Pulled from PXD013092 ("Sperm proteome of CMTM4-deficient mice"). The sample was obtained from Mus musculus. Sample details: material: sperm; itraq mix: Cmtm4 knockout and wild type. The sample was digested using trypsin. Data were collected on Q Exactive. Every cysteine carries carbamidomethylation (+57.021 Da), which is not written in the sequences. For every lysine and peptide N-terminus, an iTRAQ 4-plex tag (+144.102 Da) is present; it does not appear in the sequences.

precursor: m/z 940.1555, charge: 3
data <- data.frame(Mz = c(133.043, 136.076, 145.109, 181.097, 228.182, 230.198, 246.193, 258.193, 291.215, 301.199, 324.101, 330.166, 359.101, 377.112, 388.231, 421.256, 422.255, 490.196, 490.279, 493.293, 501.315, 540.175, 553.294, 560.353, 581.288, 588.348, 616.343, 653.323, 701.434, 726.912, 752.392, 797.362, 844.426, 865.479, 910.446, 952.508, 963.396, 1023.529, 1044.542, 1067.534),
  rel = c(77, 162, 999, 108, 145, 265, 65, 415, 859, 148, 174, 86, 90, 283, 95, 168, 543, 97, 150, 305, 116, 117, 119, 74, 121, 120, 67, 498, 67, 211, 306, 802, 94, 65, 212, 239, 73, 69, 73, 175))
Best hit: IYCTDLLNNDLKDSIVCAMK (99%)
PTMs: only the fixed ones
Molecular formula: C113[13C]9H204N29[15N]3O37S3
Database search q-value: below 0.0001
Protein: Sperm acrosome membrane-associated protein 3 (Spaca3, Q9D9X8)
Protein's organism: Mus musculus
Measured neutral mass: 2817.445 Da
Peak labels: 133.043 [imm C(cam)]; 136.076 [imm Y]; 145.109 [intact tag]; 230.198 [a1]; 258.193 [b1]; 291.215 [y1]; 324.101 [int. YC]; 330.166 [int. TDL]; 359.101 [int. CTD-H2O]; 377.112 [int. CTD]; 388.231 [int. KD]; 421.256 [b2]; 422.255 [y2]; 490.196 [int. CTDL]; 493.293 [y3]; 501.315 [int. DLK]; 540.175 [int. YCTD]; 553.294 [a3]; 581.288 [b3]; 588.348 [int. LKDS]; 616.343 [int. DLKD]; 653.323 [y4]; 726.912 [y10++]; 752.392 [y5]; 797.362 [b5]; 865.479 [y6]; 910.446 [b6]; 952.508 [y7]; 1023.529 [b7]; 1067.534 [y8]